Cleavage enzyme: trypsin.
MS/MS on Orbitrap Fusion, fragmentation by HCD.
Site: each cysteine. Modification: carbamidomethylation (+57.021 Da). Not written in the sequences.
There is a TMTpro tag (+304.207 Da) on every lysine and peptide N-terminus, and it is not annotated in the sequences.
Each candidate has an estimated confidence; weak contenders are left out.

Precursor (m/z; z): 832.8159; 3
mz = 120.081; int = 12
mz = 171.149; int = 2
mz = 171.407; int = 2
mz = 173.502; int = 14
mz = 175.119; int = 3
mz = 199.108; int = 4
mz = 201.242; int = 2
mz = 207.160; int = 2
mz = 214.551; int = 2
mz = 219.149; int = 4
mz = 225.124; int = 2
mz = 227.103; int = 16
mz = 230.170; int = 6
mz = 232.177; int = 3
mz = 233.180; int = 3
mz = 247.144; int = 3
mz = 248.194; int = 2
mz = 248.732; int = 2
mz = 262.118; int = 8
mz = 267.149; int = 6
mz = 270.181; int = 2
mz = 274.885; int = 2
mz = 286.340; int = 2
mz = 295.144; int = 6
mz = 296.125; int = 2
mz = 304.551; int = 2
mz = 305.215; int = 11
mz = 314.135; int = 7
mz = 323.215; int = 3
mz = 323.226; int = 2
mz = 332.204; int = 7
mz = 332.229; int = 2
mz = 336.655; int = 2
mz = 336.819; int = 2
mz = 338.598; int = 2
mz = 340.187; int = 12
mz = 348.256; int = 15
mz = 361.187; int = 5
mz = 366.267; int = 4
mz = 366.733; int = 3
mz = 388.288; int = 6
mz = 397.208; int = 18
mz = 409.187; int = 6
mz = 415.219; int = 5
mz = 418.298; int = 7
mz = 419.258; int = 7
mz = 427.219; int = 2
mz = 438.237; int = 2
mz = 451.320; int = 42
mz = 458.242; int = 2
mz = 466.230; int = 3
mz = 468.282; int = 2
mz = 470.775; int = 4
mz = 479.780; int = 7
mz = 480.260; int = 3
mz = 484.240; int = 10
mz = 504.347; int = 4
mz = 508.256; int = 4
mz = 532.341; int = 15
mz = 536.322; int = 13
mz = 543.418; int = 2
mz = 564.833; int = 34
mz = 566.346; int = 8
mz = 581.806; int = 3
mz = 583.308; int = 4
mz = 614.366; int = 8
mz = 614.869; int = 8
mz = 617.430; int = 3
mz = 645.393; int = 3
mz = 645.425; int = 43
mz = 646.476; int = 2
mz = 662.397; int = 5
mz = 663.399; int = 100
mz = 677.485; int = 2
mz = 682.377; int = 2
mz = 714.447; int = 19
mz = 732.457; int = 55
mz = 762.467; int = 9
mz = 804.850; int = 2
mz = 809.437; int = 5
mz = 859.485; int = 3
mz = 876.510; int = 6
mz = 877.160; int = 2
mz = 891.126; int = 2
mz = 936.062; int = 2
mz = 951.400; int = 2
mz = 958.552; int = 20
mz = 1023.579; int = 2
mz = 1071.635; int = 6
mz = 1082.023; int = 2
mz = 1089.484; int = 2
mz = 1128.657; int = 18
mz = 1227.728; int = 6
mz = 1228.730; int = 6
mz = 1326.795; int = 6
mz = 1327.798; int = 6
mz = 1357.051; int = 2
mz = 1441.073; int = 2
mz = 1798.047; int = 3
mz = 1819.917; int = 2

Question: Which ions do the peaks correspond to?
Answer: {"120.081": "Imm-F", "199.108": "int PE-CO", "219.149": "int VF-CO", "227.103": "int PE", "247.144": "int VF", "262.118": "int FN", "267.149": "int FF-CO", "270.181": "int LGV", "295.144": "int FF", "296.125": "int SPE-H2O", "305.215": "whole tag", "314.135": "int SPE", "332.204": "y3++", "340.187": "int PEL", "361.187": "int FNV", "397.208": "int PELG", "409.187": "int FFN", "419.258": "b1", "427.219": "int ISPE", "451.320": "y1", "458.242": "int FNVP", "504.347": "a2", "508.256": "int VFFN", "532.341": "b2", "566.346": "y2", "617.430": "a3", "645.393": "y3-H2O", "645.425": "b3", "663.399": "y3", "714.447": "b4-H2O", "732.457": "b4", "762.467": "y4", "859.485": "y5-NH3", "876.510": "y5", "958.552": "b6", "1023.579": "y6", "1071.635": "b7", "1128.657": "b8", "1227.728": "b9", "1228.730": "b9 iso1", "1326.795": "b10", "1327.798": "b10 iso1"}

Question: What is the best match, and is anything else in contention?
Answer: {"NLISPELGVVFFNVPDK": 0.99}

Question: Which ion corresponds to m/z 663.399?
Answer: Assignment for m/z 663.399: y3, i.e. the last 3 residues (PDK), charge 1+.